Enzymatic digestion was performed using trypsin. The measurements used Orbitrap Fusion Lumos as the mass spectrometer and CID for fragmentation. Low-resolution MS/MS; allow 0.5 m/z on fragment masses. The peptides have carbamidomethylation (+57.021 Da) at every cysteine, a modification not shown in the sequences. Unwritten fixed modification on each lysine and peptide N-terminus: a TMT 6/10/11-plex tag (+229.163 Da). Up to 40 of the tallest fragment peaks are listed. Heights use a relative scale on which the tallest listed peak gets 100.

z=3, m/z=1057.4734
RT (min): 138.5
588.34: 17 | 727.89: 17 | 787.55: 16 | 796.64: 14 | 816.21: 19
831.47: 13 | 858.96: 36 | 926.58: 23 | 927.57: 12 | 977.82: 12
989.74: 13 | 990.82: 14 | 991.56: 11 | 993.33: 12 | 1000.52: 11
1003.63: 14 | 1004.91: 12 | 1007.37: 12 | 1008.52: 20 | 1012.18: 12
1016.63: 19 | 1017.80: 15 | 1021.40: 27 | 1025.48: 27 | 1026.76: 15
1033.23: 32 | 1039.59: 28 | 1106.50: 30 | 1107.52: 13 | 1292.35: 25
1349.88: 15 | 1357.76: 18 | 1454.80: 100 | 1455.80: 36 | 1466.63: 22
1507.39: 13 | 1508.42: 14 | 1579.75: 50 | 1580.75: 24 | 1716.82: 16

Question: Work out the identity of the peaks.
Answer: y5 926.58, y6 +I 1039.59, y9 +GCT 1357.76, y10 +P 1454.80, y11^2 +H 796.64, y14^2 +CLI 989.74, y15^2 +S 1033.23, y19^2 1292.35, y20^2 +D 1349.88, b3 +NED 588.34, b5 +NE 831.47, b6 +C 991.56, b7 +D 1106.50, b10 +SCL 1466.63, b11 +I 1579.75, b12 +H 1716.82, b12^2 858.96, y11-H2O^2 787.55, y5 13C 927.57, b7 13C 1107.52, y10 13C 1455.80, b11 13C 1580.75

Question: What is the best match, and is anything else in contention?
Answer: NEDNECDSCLIHPGCTIFENCK - 99%

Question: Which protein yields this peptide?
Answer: Inactive serine protease PAMR1 (Pamr1, Q8BU25), residues 71 to 92.

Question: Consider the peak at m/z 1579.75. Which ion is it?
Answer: That peak, m/z 1579.75, is b11: the first 11 residues (NEDNECDSCLI), charge 1+.

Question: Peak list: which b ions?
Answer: b3, b5, b6, b7, b10, b11 and b12.

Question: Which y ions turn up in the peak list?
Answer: y5, y6, y9, y10, y11, y14, y15, y19 and y20.